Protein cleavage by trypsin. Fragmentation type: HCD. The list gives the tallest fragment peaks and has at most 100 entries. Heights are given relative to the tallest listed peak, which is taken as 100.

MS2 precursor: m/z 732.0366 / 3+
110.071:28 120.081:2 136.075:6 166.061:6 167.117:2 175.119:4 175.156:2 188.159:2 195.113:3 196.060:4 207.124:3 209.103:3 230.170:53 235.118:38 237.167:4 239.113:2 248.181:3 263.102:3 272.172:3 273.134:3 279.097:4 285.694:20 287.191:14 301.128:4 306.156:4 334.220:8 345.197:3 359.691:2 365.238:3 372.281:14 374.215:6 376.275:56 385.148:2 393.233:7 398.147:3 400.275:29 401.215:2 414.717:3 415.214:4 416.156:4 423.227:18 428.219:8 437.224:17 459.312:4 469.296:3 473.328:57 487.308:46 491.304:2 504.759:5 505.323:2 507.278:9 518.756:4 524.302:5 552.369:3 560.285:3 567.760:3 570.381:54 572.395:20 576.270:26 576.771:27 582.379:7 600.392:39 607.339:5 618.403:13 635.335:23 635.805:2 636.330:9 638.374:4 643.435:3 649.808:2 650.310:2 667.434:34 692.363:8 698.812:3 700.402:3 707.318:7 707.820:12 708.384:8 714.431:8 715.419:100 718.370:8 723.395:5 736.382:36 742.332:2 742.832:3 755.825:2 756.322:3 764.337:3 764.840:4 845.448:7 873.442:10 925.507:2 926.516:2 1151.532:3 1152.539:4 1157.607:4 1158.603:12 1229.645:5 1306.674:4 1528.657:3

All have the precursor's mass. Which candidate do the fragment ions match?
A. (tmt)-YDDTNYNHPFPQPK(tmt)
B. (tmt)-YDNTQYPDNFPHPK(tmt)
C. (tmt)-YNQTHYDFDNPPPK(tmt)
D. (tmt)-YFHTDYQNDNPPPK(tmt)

C: (tmt)-YNQTHYDFDNPPPK(tmt). b and y ions matched in the spectrum: 4 for A, 5 for B, 20 for C and 11 for D.

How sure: 99%
Fragment ions: Imm-H at 110.071, Imm-F at 120.081, Imm-Y at 136.075, internal PP-CO at 167.117, internal PP at 195.113, whole tag at 230.170, y2²⁺ at 237.167, internal TH at 239.113, internal DF at 263.102, internal HY-CO at 273.134, internal YD at 279.097, y3²⁺ at 285.694, internal HY at 301.128, y4²⁺ at 334.220, a1 at 365.238, y1 at 376.275, b1 at 393.233, internal HYD at 416.156, b5-H2O²⁺ at 428.219, b5²⁺ at 437.224, y2 at 473.328, b2 at 507.278, b6²⁺ at 518.756, y3-H2O at 552.369, b7-NH3²⁺ at 567.760, y3 at 570.381, b7²⁺ at 576.270, b7²⁺ M+1 at 576.771, a3 at 607.339, b3 at 635.335, b8²⁺ at 649.808, b8²⁺ M+1 at 650.310, y4 at 667.434, b9²⁺ at 707.318, a4 at 708.384, b4-H2O at 718.370, b4 at 736.382, b10-NH3²⁺ at 755.825, b10-NH3²⁺ M+1 at 756.322, b10²⁺ at 764.337, b10²⁺ M+1 at 764.840, a5 at 845.448, b5 at 873.442, b7 at 1151.532, y8 at 1158.603